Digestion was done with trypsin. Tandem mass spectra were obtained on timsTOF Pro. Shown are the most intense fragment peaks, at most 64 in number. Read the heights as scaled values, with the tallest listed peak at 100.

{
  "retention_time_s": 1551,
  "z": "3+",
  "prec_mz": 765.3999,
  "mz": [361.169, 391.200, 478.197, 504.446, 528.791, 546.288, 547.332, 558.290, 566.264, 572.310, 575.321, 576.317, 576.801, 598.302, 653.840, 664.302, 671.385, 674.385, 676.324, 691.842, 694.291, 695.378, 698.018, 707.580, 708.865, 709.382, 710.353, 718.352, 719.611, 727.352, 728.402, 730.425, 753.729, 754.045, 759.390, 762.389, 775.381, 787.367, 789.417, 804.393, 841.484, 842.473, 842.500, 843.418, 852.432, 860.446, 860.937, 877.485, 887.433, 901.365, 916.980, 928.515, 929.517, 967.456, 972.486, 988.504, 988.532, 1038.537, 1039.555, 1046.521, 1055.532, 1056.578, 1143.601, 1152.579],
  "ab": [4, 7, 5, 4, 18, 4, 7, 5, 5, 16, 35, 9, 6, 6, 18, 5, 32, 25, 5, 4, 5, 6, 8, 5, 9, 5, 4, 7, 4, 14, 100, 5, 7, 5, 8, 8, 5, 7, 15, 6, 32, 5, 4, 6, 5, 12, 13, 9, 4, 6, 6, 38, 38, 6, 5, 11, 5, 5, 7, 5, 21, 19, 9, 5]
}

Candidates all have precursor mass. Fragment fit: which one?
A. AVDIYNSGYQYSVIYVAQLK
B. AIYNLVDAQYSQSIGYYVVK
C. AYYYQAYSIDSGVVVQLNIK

Chosen: B (AIYNLVDAQYSQSIGYYVVK).

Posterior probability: 0.99
Peaks accounted for:
391.200 → int. IYN
478.197 → int. DAQY
528.791 → y_9++
558.290 → b_5-NH3
572.310 → y_10++
575.321 → b_5
653.840 → y_11++
671.385 → y_5
674.385 → b_6
708.865 → y_12-H2O++
728.402 → y_6
759.390 → prec-H2O+++
789.417 → b_7
841.484 → y_7
843.418 → b_8-NH3
860.446 → b_8
916.980 → y_16++
928.515 → y_8
929.517 → y_8 M+1
988.504 → b_9
1039.555 → y_9-NH3
1046.521 → y_18-H2O++
1055.532 → y_18++
1056.578 → y_9
1143.601 → y_10